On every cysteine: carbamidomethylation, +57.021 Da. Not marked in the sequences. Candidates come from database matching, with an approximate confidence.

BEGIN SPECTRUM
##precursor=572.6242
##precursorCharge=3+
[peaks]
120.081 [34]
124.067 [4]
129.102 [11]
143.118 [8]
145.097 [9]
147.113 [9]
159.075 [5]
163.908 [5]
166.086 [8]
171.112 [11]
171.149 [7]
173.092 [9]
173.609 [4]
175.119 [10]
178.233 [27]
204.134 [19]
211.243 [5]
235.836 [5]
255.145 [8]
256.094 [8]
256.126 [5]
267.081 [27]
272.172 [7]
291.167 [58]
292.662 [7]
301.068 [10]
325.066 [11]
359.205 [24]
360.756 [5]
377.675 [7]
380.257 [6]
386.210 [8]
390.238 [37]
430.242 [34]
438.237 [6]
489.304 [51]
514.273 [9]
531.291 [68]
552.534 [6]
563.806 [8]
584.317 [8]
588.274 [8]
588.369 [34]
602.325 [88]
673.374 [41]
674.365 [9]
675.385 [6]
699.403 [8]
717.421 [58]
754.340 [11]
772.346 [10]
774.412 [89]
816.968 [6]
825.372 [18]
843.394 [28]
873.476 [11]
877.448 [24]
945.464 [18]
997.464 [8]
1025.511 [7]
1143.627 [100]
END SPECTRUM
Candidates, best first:
- VAN(+0.98)GASSPSAVTAATASPR | 90%
Formula: C70H118N22O28
Theoretical neutral mass: 1714.8486 Da
Error: +1.3 ppm
Explained intensity: 43%
Protein: Uncharacterized protein LOC113493908 (LOC113493908, A0A7E5VHR1)
Residues: 509-527
Species: Trichoplusia ni
Observed mass: 1714.851 Da
Residues the ladder does not order: V1-A2, N3-S7, P8-S9
Interpreted peaks: y8 774.41 | y6 602.33 | y5 531.29 | y7 673.37 | y4 430.24 | b10 843.39 | y3 359.21 | b10-H2O 825.37 | y9 873.48 | b2 171.11 | b9-H2O 754.34 | y1 175.12 | b9 772.35 | TA-CO internal 145.10 | TA internal 173.09 | y2-NH3 255.15 | y6-H2O 584.32 | a2 143.12 | b7 588.27 | y6-H2O++ 292.66 | y2 272.17 | AS internal 159.08

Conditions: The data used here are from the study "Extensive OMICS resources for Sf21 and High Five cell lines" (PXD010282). Organisms in this study: Spodoptera frugiperda and Trichoplusia ni. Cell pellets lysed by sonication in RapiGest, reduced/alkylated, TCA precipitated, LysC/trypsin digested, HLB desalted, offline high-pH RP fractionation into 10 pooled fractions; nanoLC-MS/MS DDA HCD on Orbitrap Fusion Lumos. Recorded for this sample: strain: High Five; material: cells; extract: tryptic peptides, high pH reversed-phase prefractionated; method: MaxQuant Andromeda peak list, HCD FTMS. Cleavage enzyme: trypsin. Processing: isotope clusters collapsed and converted to charge 1; other peaks left as measured.